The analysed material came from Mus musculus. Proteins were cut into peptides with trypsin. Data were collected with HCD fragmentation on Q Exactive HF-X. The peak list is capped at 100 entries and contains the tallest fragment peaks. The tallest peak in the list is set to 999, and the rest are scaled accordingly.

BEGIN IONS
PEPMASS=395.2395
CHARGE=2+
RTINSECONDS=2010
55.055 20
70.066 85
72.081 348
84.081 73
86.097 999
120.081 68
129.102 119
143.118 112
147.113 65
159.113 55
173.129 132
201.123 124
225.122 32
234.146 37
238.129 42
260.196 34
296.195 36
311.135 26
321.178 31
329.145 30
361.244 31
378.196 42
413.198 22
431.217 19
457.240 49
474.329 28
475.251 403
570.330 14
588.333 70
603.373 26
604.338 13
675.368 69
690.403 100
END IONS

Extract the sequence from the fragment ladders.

A neutral mass of 788.464 Da follows from the precursor at m/z 395.2395 with charge 2+.

The y series goes from the C-terminus, and its starting value is water plus a proton (19.018):
y1 147.113: +128.095 = K
y2 260.196: +113.083 = L/I
y3 361.244: +101.048 = T
y4 474.329: +113.085 = L/I
y5 603.373: +129.044 = E
y6 690.403: +87.030 = S
From: last y ion; to: whole peptide (MH+); difference: 99.07 = V

Result: VSELTLK, 788.464 Da (calculated). Note that the steps do not separate L from I.

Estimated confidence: 99%
Fragment matches: imm(V) at 72.08 | imm(K-NH3) at 84.08 | imm(L/I) at 86.10 | y1-H2O+ at 129.10 | y1+ at 147.11 | a2+ at 159.11 | y2+ at 260.20 | y3+ at 361.24 | int SELT at 431.22 | y4+ at 474.33 | y5+ at 603.37 | y6+ at 690.40